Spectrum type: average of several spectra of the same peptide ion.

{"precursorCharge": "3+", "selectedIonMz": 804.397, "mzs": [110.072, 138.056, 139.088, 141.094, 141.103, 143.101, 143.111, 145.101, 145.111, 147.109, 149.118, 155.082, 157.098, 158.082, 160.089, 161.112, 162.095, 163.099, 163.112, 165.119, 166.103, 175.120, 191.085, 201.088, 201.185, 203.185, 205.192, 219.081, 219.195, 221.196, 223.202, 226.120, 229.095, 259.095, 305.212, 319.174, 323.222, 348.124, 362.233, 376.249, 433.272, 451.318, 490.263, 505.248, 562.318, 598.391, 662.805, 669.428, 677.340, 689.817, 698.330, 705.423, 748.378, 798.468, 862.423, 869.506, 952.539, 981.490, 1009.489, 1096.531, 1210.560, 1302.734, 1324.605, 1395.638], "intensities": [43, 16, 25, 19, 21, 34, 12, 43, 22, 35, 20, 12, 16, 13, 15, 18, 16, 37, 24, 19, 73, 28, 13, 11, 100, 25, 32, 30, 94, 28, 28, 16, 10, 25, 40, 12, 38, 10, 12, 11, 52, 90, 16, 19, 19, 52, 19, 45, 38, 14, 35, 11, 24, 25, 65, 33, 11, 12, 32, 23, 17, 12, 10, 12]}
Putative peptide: [iTRAQ8plex]-QEDANFSNNAM[Oxidation]AEAFK[iTRAQ8plex] (prob. 99%)
Mods: an iTRAQ 8-plex tag on the N-terminus, oxidation on M11 and an iTRAQ 8-plex tag on K16
Formula: C89[13C]14H159N27[15N]2O35S
Calculated monoisotopic mass: 2410.1684 Da
Protein: Small ribosomal subunit protein bS1 (rpsA, P0AG67)
Ions assigned: y_1 = 451.318, b_5 = 862.423, y_2 = 598.391, b_1 = 433.272, y_3 = 669.428, whole tag = 305.212, b_3 = 677.340, y_5 = 869.506, b_6 = 1009.489, y_4 = 798.468, b_4 = 748.378, b_7 = 1096.531, b_2 = 562.318, b_8 = 1210.560, b_10 = 1395.638, a_6 = 981.490, y_6-CH4SO = 952.539, b_9 = 1324.605, internal M[Oxidation]AE = 348.124

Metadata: The specimen is from Escherichia coli. Fragmentation: HCD.